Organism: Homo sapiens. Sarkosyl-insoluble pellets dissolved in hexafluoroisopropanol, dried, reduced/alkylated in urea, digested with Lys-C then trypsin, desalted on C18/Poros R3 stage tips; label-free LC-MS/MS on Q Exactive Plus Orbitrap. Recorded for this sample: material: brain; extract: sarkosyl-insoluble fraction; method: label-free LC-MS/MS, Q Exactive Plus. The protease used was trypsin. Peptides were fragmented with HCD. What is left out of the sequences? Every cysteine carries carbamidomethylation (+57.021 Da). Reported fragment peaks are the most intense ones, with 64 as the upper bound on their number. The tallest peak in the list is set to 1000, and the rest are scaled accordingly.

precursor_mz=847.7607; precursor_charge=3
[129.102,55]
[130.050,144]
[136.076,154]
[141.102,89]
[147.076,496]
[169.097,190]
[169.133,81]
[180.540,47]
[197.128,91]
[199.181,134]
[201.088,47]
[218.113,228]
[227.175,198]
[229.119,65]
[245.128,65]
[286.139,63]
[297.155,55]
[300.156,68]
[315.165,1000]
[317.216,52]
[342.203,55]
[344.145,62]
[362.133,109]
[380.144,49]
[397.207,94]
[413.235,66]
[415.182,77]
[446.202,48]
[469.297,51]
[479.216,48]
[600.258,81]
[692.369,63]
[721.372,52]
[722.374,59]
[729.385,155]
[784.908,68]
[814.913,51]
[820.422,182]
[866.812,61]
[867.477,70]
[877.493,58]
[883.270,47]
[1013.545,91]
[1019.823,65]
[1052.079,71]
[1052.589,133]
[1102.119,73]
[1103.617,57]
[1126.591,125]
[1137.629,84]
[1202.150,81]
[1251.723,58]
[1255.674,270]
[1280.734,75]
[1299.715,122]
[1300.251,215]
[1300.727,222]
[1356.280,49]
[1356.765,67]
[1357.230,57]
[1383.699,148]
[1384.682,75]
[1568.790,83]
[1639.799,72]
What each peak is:
y1 +Q: 147.076
y2 +A: 218.113
y3 +P: 315.165
y4 +M: 446.202
b2 +LL: 227.175
b4 +IE: 469.297
b6 +ME: 729.385
b8 +QR: 1013.545
b10 +LE: 1255.674
b11++ +Q: 692.369
b13 +GQ: 1568.790
b13++: 784.908
b14++ +A: 820.422
y1-NH3: 130.050
y2-NH3: 201.088
y3-H2O: 297.155
a2: 199.181
internal PA-CO: 141.102
internal PA: 169.097
internal ID: 229.119
internal AID: 300.156
internal IDD: 344.145
internal AIDD: 415.182
Potential peptides:
1. LLIEMEQRLEQGQAIDDLMPAQ	99%
Elemental formula: C108H181N29O37S2 | Share of listed intensity explained: 54% | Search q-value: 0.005 | Source protein: Creatine kinase B-type (CKB, P12277) | Peptide ends: one end was not made by the enzyme | Order not shown by the fragments: I3-E4, M5-E6, Q7-R8, L9-E10, G12-Q13, I15-L18